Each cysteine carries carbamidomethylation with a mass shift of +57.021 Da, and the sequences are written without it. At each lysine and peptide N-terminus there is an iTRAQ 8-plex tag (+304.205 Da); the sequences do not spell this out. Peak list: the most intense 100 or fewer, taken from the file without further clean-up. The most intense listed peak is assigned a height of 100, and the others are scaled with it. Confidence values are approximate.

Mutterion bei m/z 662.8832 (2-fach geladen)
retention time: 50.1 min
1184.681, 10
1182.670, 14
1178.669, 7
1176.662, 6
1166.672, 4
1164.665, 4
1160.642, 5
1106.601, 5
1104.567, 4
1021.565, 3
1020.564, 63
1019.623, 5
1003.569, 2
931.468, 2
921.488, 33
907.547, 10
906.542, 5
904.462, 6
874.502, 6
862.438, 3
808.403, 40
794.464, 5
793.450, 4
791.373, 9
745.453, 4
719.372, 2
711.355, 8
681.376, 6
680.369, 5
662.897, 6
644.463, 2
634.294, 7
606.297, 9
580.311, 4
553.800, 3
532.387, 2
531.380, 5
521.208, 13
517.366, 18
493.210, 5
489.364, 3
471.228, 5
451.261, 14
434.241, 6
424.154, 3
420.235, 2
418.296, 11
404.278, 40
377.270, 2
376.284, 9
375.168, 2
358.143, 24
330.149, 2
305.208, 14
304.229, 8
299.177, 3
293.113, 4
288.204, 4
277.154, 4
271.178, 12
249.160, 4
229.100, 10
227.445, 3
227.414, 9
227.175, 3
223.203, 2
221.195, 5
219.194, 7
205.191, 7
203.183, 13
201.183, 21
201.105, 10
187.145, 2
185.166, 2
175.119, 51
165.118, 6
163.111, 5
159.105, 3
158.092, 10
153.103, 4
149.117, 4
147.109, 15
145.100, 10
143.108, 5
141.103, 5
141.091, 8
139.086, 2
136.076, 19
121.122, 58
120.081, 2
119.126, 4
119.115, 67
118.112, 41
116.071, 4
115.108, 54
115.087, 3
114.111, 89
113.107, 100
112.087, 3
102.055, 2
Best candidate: VLPMEYLR, probability 0.99
Modifications: only the fixed ones
Formula: C54[13C]7H101N14[15N]O15S
Theoretical neutral mass: 1323.7527 Da
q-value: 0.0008
Neutral mass: 1323.752 Da
Residues the ladder does not order: none
Annotation: 102.055: imm(E); 112.087: imm(R-NH3); 113.107: reporter; 114.111: reporter; 115.108: reporter; 118.112: reporter; 119.115: reporter; 121.122: reporter; 136.076: imm(Y); 158.092: y(1)-NH3; 175.119: y(1); 271.178: y(2)-NH3; 288.204: y(2); 358.143: int PME; 376.284: a(1); 404.278: b(1); 424.154: int MEY; 434.241: y(3)-NH3; 451.261: y(3); 471.228: int LPME; 517.366: b(2); 521.208: int PMEY; 580.311: y(4); 634.294: int PMEYL; 711.355: y(5); 745.453: b(4); 791.373: y(6)-NH3; 808.403: y(6); 874.502: b(5); 904.462: y(7)-NH3; 921.488: y(7)

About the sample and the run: Sampled organism(s): Capra hircus. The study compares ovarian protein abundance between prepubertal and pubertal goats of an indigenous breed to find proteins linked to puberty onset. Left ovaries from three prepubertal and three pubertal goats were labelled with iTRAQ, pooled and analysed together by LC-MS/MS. The sample: strain: Anhui white goat; material: ovary; itraq mix: prepubertal and pubertal ovaries. The peptides come from proteins digested with trypsin. The instrument was Q Exactive HF.